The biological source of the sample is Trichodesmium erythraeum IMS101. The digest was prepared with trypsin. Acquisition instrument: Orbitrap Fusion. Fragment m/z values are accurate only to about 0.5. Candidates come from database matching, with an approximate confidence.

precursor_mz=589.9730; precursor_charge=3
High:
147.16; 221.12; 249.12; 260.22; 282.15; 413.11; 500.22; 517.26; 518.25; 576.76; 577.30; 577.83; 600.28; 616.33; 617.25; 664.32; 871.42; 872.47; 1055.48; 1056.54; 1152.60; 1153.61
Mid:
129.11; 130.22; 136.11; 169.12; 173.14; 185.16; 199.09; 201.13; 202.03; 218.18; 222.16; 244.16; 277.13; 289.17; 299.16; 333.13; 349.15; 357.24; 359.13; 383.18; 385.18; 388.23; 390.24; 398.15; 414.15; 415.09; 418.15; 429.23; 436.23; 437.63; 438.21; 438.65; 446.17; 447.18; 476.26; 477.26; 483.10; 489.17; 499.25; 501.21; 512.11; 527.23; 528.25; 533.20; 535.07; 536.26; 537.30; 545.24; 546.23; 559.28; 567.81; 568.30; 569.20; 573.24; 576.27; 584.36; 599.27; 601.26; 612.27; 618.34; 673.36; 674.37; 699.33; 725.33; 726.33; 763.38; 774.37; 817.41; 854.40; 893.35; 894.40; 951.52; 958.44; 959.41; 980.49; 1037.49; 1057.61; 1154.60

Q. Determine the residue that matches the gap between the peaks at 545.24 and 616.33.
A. The distance between the peaks is 71.09, which fits the residue mass of alanine (A), 71.04.

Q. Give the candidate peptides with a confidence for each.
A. {"VPSNFAPPSPTHFELK": "99%"}

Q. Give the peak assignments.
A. {"147.16": "y1", "260.22": "y2", "536.26": "y4", "673.36": "y5", "774.37": "y6", "871.42": "y7", "958.44": "y8", "1055.48": "y9", "1152.60": "y10", "577.30": "y10++", "612.27": "y11++", "398.15": "b4", "545.24": "b5", "616.33": "b6", "129.11": "y1-H2O", "854.40": "y7-NH3", "527.23": "b5-H2O", "599.27": "b6-NH3", "169.12": "a2", "528.25": "y9++ or b5-NH3", "674.37": "y5 M+1", "872.47": "y7 M+1"}

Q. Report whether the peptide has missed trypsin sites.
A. No, none.